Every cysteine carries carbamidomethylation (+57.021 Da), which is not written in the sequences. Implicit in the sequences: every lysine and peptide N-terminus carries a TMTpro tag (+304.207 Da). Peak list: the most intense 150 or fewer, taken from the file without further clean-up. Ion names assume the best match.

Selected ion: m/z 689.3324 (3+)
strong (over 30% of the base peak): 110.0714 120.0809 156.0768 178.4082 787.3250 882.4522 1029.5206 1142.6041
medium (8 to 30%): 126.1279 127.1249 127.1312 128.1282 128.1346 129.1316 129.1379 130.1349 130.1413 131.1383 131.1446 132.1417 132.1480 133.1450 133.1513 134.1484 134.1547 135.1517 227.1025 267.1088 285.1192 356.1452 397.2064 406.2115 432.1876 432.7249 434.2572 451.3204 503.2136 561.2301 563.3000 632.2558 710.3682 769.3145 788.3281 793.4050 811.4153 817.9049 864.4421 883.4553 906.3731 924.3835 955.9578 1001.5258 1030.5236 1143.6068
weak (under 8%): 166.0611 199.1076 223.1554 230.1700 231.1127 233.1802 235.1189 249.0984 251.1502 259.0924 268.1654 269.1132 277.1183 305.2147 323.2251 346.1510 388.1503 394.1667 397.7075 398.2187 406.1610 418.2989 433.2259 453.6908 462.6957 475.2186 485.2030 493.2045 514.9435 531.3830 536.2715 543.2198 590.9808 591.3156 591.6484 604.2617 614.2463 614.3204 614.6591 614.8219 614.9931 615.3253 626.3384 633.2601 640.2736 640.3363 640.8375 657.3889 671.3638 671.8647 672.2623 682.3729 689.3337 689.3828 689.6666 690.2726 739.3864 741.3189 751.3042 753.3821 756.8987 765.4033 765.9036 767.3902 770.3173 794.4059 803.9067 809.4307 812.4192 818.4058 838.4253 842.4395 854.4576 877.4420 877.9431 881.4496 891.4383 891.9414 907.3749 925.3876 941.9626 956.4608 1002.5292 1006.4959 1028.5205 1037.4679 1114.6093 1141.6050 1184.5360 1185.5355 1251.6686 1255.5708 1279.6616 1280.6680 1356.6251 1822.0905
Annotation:
  110.0714 imm H
  120.0809 imm F
  126.1279 reporter
  127.1249 reporter
  127.1312 reporter
  128.1282 reporter
  128.1346 reporter
  129.1316 reporter
  129.1379 reporter
  130.1349 reporter
  130.1413 reporter
  131.1383 reporter
  131.1446 reporter
  132.1417 reporter
  132.1480 reporter
  133.1450 reporter
  133.1513 reporter
  134.1484 reporter
  134.1547 reporter
  135.1517 reporter
  156.0768 y(1)
  199.1076 int PE-CO
  223.1554 int LH-CO
  227.1025 int PE
  235.1189 int HP
  251.1502 int LH
  259.0924 int EE
  267.1088 y(2)-H2O
  277.1183 int EF
  285.1192 y(2)
  305.2147 whole tag
  356.1452 int PEE
  388.1503 int EEF-H2O
  394.1667 y(6)^2+
  398.2187 int FLH
  406.1610 int EEF
  432.1876 y(3)
  434.2572 b(1)
  453.6908 y(7)-H2O^2+
  462.6957 y(7)^2+
  493.2045 int HPEE
  503.2136 int PEEF
  543.2198 y(4)-H2O
  561.2301 y(4)
  563.3000 b(2)
  632.2558 int PEEFE
  633.2601 int PEEFE isotope
  640.3363 b(8)^2+
  640.8375 b(8)^2+ isotope
  672.2623 y(5)-H2O
  682.3729 a(3)
  689.3337 parent^3+
  689.6666 parent^3+ isotope
  710.3682 b(3)
  753.3821 b(10)^2+
  769.3145 y(6)-H2O
  770.3173 y(6)-H2O isotope
  787.3250 y(6)
  788.3281 y(6) isotope
  793.4050 b(4)-H2O
  794.4059 b(4)-H2O isotope
  811.4153 b(4)
  812.4192 b(4) isotope
  817.9049 b(11)^2+
  818.4058 b(11)^2+ isotope
  854.4576 a(5)
  864.4421 b(5)-H2O
  882.4522 b(5)
  883.4553 b(5) isotope
  891.4383 b(12)^2+
  891.9414 b(12)^2+ isotope
  906.3731 y(7)-H2O
  907.3749 y(7)-H2O isotope
  924.3835 y(7)
  925.3876 y(7) isotope
  955.9578 b(13)^2+
  956.4608 b(13)^2+ isotope
  1001.5258 a(6)
  1002.5292 a(6) isotope
  1029.5206 b(6)
  1030.5236 b(6) isotope
  1037.4679 y(8)
  1114.6093 a(7)
  1142.6041 b(7)
  1143.6068 b(7) isotope
  1184.5360 y(9)
  1185.5355 y(9) isotope
  1251.6686 a(8)
  1255.5708 y(10)
  1279.6616 b(8)
  1280.6680 b(8) isotope
  1356.6251 y(11)
Best candidate: EEFTAFLHPEEFEH (high)
Share of listed intensity explained: 80%
Protein: Reticulocalbin-1 (RCN1, Q15293)
Residues: 189-202
Species: Homo sapiens
Measured neutral mass: 2064.975 Da
Cleavage: one end was not made by the enzyme
Residues whose order the peaks leave open: P9-E10

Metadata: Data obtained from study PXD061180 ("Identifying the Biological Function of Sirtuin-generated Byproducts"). Species sampled: Homo sapiens. Proteolytic enzyme: trypsin. How were the spectra acquired? On Orbitrap Fusion Lumos, using HCD.